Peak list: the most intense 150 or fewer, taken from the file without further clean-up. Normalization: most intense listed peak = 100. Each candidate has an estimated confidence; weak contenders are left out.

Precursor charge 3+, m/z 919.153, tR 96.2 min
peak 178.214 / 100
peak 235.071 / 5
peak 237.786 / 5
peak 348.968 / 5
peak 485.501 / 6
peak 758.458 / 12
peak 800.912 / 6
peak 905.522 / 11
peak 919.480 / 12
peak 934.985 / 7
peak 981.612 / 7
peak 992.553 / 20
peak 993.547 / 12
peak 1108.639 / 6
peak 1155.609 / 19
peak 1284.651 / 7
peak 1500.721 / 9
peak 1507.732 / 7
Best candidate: KPTLLWLQQFDTEYSFLK[+114.0429]EVR
Conf.: strong
Modified residues: a diglycine remnant of ubiquitin on K18
Formula: C129H195N31O36
Monoisotopic mass: 2754.4381 Da
Share of listed intensity explained: 36%
Bonds covered: 7 of 20
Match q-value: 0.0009
Source protein: E3 ubiquitin-protein ligase RNF213 (RNF213, Q63HN8)
Location: 3343-3363
Measured neutral mass: 2754.437 Da
Termini: one end was not made by the enzyme
Order not fixed by the main ion series: K1-Q9, D11-T12, L17-R21
Explained peaks: 758.458 -> y5; 905.522 -> y6; 992.553 -> y7; 1155.609 -> y8; 1284.651 -> y9; 1500.721 -> y11; 1108.639 -> b9; 800.912 -> b13 2+

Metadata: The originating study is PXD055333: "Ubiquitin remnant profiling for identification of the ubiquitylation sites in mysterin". Organism: Homo sapiens. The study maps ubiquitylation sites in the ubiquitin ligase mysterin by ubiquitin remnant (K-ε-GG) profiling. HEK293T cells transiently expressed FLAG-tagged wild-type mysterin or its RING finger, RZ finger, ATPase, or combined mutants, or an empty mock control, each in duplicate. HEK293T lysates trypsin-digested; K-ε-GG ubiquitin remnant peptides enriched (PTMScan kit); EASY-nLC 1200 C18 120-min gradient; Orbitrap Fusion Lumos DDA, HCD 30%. Recorded for this sample: strain: HEK293T; material: cells; genotype: mysterin RING finger and RZ finger mutant (H4014N/H4509A) overexpression; extract: K-ε-GG ubiquitin remnant peptide enrichment. Peptides were produced with trypsin as the protease. Acquired on Orbitrap Fusion Lumos with HCD.